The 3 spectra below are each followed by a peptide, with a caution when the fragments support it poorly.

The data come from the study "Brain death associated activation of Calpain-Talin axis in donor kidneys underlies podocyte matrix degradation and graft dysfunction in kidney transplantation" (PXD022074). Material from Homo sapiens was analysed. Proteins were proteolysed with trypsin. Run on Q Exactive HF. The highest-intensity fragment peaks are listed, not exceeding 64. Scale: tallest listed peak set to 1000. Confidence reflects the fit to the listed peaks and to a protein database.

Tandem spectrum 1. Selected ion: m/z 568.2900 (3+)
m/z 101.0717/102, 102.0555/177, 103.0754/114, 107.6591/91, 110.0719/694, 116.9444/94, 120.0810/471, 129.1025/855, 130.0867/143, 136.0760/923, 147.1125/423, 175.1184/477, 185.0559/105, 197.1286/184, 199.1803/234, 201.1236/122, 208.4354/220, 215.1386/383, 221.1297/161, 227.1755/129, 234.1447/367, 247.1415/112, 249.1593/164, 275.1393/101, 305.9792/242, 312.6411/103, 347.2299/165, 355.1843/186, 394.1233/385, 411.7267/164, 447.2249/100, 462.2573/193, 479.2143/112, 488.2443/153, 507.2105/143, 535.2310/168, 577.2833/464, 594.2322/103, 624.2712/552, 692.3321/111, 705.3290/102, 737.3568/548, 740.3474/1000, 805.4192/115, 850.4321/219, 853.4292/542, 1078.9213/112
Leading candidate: DN[Deamidated]GKHALIIYDDLSK (95%)
Ions assigned: [(110.0719, "H immonium"), (129.1025, "y(1)-H2O"), (130.0867, "y(1)-NH3"), (136.0760, "Y immonium"), (147.1125, "y(1)"), (199.1803, "internal LI-CO"), (201.1236, "internal LS"), (227.1755, "internal LI"), (234.1447, "y(2)"), (312.6411, "b(6) 2+"), (347.2299, "y(3)"), (394.1233, "internal YDD"), (462.2573, "y(4)"), (507.2105, "internal IYDD"), (535.2310, "b(5)-H2O"), (577.2833, "y(5)"), (624.2712, "b(6)"), (737.3568, "b(7)"), (740.3474, "y(6)"), (850.4321, "b(8)"), (853.4292, "y(7)")]

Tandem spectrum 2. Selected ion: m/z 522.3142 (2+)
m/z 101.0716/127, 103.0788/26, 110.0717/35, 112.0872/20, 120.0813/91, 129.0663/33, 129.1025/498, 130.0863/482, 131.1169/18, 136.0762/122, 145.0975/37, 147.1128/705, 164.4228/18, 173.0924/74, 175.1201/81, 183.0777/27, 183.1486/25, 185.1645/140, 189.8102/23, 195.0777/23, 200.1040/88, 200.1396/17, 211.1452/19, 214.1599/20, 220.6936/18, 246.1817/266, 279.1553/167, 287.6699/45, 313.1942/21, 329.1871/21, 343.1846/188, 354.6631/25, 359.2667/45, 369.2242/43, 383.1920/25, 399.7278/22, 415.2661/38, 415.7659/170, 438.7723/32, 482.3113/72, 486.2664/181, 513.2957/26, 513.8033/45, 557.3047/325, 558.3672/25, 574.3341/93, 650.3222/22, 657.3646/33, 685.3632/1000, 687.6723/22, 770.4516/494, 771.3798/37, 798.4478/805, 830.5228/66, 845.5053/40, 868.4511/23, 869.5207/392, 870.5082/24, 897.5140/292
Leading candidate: [Acetyl]-RSTVAQLVK (65%)
Ions assigned: [(101.0716, "Q immonium"), (112.0872, "R-NH3 immonium"), (129.1025, "y(1)-H2O"), (130.0863, "y(1)-NH3"), (147.1128, "y(1)"), (200.1040, "internal AQ"), (246.1817, "y(2)"), (279.1553, "b(5) 2+"), (343.1846, "b(6) 2+"), (359.2667, "y(3)"), (399.7278, "b(7) 2+"), (486.2664, "b(4)"), (513.8033, "precursor-NH3 2+"), (557.3047, "b(5)"), (558.3672, "y(5)"), (657.3646, "a(6)"), (685.3632, "b(6)"), (770.4516, "a(7)"), (798.4478, "b(7)"), (845.5053, "y(8)"), (869.5207, "a(8)"), (897.5140, "b(8)")]

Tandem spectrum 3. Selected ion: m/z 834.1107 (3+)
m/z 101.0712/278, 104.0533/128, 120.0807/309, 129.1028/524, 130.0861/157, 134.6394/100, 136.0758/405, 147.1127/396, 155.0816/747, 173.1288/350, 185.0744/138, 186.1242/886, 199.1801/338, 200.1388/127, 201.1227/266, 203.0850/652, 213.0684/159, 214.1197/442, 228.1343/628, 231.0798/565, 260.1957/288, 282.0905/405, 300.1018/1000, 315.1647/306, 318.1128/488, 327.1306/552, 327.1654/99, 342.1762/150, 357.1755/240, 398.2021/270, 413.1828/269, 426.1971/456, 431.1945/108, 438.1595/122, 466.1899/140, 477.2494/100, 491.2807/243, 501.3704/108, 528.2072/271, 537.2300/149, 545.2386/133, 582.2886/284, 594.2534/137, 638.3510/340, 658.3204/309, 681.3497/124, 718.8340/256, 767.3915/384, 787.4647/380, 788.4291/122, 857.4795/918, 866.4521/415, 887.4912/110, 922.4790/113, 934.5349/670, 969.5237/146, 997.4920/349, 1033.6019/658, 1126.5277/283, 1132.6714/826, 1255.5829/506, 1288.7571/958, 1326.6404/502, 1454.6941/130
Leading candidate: [Delta:H(2)C(2)]-GM[Oxidation]SLNLEPDNVGVVVFGNDKLIK (90%)
Ions assigned: [(104.0533, "M immonium"), (120.0807, "F immonium"), (129.1028, "y(1)-H2O"), (130.0861, "y(1)-NH3"), (147.1127, "y(1)"), (173.1288, "internal SL-CO"), (186.1242, "internal NV-CO"), (200.1388, "internal LN-CO"), (201.1227, "internal SL"), (203.0850, "a(2)"), (213.0684, "b(2)-H2O"), (214.1197, "internal NV"), (228.1343, "internal LN"), (231.0798, "b(2)"), (260.1957, "y(2)"), (300.1018, "b(3)-H2O"), (315.1647, "internal SLN"), (318.1128, "b(3)"), (327.1306, "internal PDN"), (357.1755, "internal NLE"), (413.1828, "b(4)-H2O"), (426.1971, "internal PDNV"), (431.1945, "b(4)"), (501.3704, "y(4)"), (528.2072, "b(5)-NH3"), (545.2386, "b(5)"), (582.2886, "internal PDNVGV"), (658.3204, "b(6)"), (787.4647, "y(7)"), (857.4795, "y(16) 2+"), (934.5349, "y(8)"), (1033.6019, "y(9)"), (1132.6714, "y(10)"), (1288.7571, "y(12)")]